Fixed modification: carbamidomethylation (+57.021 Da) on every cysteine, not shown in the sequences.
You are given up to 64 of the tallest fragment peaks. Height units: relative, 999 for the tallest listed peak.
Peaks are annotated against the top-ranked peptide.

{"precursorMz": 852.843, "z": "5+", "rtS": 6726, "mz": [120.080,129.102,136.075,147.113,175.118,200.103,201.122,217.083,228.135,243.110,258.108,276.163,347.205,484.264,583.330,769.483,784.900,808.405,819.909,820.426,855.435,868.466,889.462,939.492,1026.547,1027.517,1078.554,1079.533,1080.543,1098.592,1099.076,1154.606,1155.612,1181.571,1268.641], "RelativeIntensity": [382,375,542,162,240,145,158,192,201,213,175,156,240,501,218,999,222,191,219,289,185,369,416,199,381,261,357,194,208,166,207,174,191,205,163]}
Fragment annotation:
immonium F 120.080
y1 175.118
int AQ 200.103
int SL 201.122
int SE 217.083
y6 3+ 228.135
int NQ 243.110
int QE 258.108
y2 276.163
y3 347.205
y4 484.264
y5 583.330
b7 769.483
y16 2+ 819.909
y17 2+ 855.435
y8 868.466
y9 939.492
y10 1026.547
b20 2+ 1098.592
y11 1154.606
y11 13C 1155.612
y12 1268.641
Best hit: KLLVDSLPPSTKPFQEAQSELNQAAADLNQSAGEVVHATR, probable, 90%
Mods: none; Monoisotopic mass: 4259.1822 Da; Intensity explained: 62%; Bonds covered: 15 of 39; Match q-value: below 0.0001

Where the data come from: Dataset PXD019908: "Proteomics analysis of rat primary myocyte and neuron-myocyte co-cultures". organism=Rattus norvegicus. The proteins underwent trypsin digestion. The measurements were made on Q Exactive.